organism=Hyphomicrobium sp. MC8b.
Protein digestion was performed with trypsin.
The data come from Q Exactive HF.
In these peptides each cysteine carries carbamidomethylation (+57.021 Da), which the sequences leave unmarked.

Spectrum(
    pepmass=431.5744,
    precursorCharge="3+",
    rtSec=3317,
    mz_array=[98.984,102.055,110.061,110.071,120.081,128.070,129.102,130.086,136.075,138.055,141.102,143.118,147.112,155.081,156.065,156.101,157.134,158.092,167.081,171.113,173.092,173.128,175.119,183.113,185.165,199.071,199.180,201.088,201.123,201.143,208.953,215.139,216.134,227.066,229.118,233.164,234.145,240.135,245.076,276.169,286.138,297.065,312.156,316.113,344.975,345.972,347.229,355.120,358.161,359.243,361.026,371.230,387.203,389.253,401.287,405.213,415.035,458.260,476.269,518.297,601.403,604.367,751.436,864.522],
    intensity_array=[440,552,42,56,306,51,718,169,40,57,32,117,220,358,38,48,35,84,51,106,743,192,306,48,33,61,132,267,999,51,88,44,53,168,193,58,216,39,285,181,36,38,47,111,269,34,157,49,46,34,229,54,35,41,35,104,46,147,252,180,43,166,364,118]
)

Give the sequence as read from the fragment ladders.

The precursor ion (m/z 431.5744, charge 3+) has a neutral mass of 1291.701 Da.

Take water plus a proton (19.018) as the start and read the y series from the C-terminus:
y1 147.112: +128.094 = K
y2 234.145: +87.033 = S
y3 347.229: +113.084 = L/I
y4 476.269: +129.040 = E
y5 604.367: +128.098 = K
y6 751.436: +147.069 = F
y7 864.522: +113.086 = L/I
Step from the final y ion to the whole peptide (MH+): 428.19 = a gap, not read here

In the b series, reading runs from the N-terminus and begins at a proton (1.007):
b2 201.088: +200.081 = a gap that fits A + E (order open)
b3 316.113: +115.025 = D

Across the two ladders, b 316.113 to the complement of y 864.522: 113.08 = L/I

Putting the steps together: [gap 200.081]DLLFKELSK. This is not a full sequence. L is written for L/I.

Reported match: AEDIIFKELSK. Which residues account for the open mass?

AE weighs 200.080, for the gap of 200.081.
Its calculated mass is 1291.702 Da, and the precursor gives 1291.701.

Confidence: 99%
Annotation:
102.055  immonium E
120.081  immonium F
129.102  y1-H2O
130.086  y1-NH3
147.112  y1
173.092  a2
201.088  b2
216.134  y2-H2O
234.145  y2
316.113  b3
347.229  y3
358.161  EDI internal
371.230  KEL internal
387.203  FKE-H2O internal
389.253  IFK internal
405.213  FKE internal
458.260  y4-H2O
476.269  y4
518.297  IFKE internal
604.367  y5
751.436  y6
864.522  y7